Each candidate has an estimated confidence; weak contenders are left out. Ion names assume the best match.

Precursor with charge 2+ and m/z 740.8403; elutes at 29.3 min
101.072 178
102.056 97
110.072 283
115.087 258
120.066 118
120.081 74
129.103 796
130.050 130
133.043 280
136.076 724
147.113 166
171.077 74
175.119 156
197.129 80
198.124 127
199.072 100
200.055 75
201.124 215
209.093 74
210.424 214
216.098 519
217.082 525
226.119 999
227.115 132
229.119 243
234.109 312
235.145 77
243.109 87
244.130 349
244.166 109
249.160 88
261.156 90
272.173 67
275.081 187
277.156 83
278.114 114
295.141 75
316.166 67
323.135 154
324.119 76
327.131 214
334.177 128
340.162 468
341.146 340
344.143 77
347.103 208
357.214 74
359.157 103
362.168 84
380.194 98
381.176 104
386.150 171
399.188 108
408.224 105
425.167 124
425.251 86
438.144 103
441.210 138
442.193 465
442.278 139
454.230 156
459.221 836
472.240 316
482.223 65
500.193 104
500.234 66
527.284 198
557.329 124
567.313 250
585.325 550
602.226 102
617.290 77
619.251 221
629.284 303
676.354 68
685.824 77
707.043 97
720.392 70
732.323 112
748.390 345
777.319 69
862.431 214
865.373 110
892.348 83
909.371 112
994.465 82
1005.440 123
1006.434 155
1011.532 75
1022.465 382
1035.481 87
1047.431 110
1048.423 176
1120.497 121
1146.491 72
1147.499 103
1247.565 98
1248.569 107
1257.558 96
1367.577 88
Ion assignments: 101.07 (imm(Q)); 102.06 (y1-H2O); 120.07 (y1); 133.04 (imm(C(cam))); 136.08 (imm(Y)); 198.12 (internal-PQ-CO); 201.12 (a2); 216.10 (y2-H2O); 217.08 (y2-NH3); 226.12 (internal-PQ); 229.12 (b2); 234.11 (y2); 243.11 (internal-QN); 244.13 (internal-DK); 249.16 (internal-LY-CO); 275.08 (internal-NC[Carbamidomethyl]); 277.16 (internal-LY); 278.11 (internal-YN); 340.16 (internal-PQN); 344.14 (b3); 357.21 (internal-DKL); 359.16 (internal-DDK); 362.17 (y3); 386.15 (internal-C[Carbamidomethyl]PQ); 438.14 (internal-YNC[Carbamidomethyl]); 441.21 (y4-H2O); 442.19 (y4-NH3); 454.23 (b4-H2O); 459.22 (y4); 472.24 (b4); 500.19 (internal-NC[Carbamidomethyl]PQ); 557.33 (a5); 567.31 (b5-H2O); 585.33 (b5); 602.23 (y5-NH3); 619.25 (y5); 720.39 (a6); 732.32 (precursor-NH3(2+)); 748.39 (b6); 862.43 (b7); 994.47 (a8); 1005.44 (b8-NH3); 1022.47 (b8); 1247.57 (b10); 1248.57 (b10 M+1); 1367.58 (y11)
Match: IDDKLYNC[Carbamidomethyl]PQNT 99%
Molecular formula: C62H97N17O23S | Theoretical neutral mass: 1479.6664 Da | Explained intensity: 61% | From protein: Uncharacterized protein LOC116297541 (LOC116297541, A0A6P8I287) | Residues the ladder does not order: none

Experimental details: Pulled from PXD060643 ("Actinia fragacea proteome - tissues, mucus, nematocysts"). Organism: Actinia fragacea. SDT lysis with sonication (tissues homogenised), FASP with trypsin digestion, C18 desalting; nano-LC-MS/MS on PepMap C18 column, Q Exactive HF, positive mode, data-dependent top-15 acquisition. Recorded for this sample: extract: SDT buffer protein extract, trypsin digest. Digestion was done with trypsin. The mass spectrometer used was Q Exactive HF, with HCD as the fragmentation method.